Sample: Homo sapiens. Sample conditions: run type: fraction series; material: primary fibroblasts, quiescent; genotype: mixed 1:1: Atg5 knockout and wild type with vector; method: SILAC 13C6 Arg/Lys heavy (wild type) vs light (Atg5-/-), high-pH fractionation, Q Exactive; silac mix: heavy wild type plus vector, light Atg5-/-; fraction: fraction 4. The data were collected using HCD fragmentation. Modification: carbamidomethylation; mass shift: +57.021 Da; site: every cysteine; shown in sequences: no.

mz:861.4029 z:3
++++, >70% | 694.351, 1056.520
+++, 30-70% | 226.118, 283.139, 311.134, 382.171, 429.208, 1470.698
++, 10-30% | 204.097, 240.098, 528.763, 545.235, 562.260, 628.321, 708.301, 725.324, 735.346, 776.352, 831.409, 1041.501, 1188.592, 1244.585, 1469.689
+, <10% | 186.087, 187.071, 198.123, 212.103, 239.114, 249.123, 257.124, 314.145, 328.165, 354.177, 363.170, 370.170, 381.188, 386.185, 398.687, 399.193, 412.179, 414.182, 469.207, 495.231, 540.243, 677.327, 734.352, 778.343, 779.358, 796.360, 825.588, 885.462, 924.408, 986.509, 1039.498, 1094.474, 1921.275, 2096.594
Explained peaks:
m/z 186.09: y2-H2O
m/z 187.07: y2-NH3
m/z 198.12: internal-PQ-CO
m/z 204.10: y2
m/z 226.12: internal-PQ
m/z 239.11: b2-H2O
m/z 240.10: b2-NH3
m/z 257.12: b2
m/z 283.14: internal-PQG
m/z 311.13: b3-NH3
m/z 314.15: y3-H2O
m/z 328.17: b3
m/z 354.18: internal-APQG
m/z 370.17: internal-SPQG
m/z 381.19: b4-H2O
m/z 382.17: b4-NH3
m/z 399.19: b4
m/z 412.18: y4-NH3
m/z 414.18: internal-PQGM
m/z 429.21: y4
m/z 469.21: internal-AAYY
m/z 528.76: y10^2
m/z 545.24: b5-NH3
m/z 562.26: b5
m/z 628.32: internal-PQHPPA
m/z 677.33: y7-NH3
m/z 694.35: y7
m/z 708.30: b6-NH3
m/z 725.32: b6
m/z 735.35: y14^2
m/z 778.34: b7-H2O
m/z 796.36: b7
m/z 831.41: y8
m/z 924.41: b8
m/z 1039.50: y10-NH3
m/z 1056.52: y10
m/z 1244.59: y12
m/z 1469.69: y14
m/z 1470.70: y14 iso1
First choice: QQAAYYAQTSPQGMPQHPPAPQGQ isolated at M+1
Certainty: probable
Modified residues: none | Molecular formula: C112H165N33O36S | Intensity explained: 84% | Protein's organism: Homo sapiens | Observed mass: 2581.187 Da (M+1 peak) | Order not shown by the fragments: T9-S10, P11-Q12, G13-M14, P15-Q16, P18-A20, P21-Q22, G23-Q24